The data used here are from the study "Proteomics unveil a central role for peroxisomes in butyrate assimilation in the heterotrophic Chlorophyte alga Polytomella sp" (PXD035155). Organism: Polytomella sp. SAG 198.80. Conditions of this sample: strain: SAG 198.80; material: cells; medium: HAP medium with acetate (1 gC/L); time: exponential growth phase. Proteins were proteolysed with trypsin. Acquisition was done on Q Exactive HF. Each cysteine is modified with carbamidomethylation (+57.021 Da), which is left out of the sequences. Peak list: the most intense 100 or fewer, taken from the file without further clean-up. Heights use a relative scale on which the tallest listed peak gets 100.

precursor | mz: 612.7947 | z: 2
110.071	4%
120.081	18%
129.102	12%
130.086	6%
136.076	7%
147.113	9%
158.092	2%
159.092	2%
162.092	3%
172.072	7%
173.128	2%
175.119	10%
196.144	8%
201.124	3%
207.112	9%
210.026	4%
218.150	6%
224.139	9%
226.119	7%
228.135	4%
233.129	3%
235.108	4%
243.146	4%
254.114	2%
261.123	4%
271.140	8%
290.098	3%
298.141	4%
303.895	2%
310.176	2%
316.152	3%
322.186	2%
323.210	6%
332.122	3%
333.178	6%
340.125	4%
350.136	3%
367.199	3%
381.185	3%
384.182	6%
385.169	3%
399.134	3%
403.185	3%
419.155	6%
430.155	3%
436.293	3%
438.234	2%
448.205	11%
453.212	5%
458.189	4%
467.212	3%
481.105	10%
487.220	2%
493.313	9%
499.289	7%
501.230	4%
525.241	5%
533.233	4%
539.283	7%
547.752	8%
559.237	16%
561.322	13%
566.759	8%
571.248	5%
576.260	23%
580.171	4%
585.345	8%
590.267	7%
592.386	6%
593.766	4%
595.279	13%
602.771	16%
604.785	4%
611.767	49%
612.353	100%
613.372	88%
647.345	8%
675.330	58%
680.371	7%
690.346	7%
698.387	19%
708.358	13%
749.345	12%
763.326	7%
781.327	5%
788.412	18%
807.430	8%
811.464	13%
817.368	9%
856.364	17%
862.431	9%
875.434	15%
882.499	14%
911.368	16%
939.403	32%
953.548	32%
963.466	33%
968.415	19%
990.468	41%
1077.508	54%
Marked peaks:
* 147.113 = y(1) +K
* 218.150 = y(2) +A
* 333.178 = y(3) +D
* 448.205 = y(4) +D
* 576.260 = y(5) +Q
* 675.330 = y(6) +V
* 788.412 = y(7) +I
* 875.434 = y(8) +S
* 438.234 = y(8) 2+
* 990.468 = y(9) +D
* 1077.508 = y(10) +S
* 235.108 = b(2) +FS
* 350.136 = b(3) +D
* 129.102 = y(1)-H2O
* 130.086 = y(1)-NH3
* 201.124 = y(2)-NH3
* 316.152 = y(3)-NH3
* 559.237 = y(5)-NH3
* 487.220 = y(9)-NH3 2+
* 332.122 = b(3)-H2O
* 419.155 = b(4)-H2O
* 207.112 = a(2)
* 290.098 = SDS internal
* 403.185 = SDSI internal
* 430.155 = QDDA internal
* 458.189 = VQDD internal
* 120.081 = imm F
Best candidate: FSDSIVQDDAK
Assignment confidence: 0.99
Alternatives: nothing close
Modified residues: none | Molecular formula: C52H81N13O21 | Error: +6.4 ppm | Intensity explained: 30% | Cleavages seen: 10 of 10 | Source protein: Heat shock protein 70 (PPAR00522_LOCUS358, A0A7S0UIQ1) | Residues: 79-89 | Precursor neutral mass: 1223.575 Da | Stretches of unproven order: none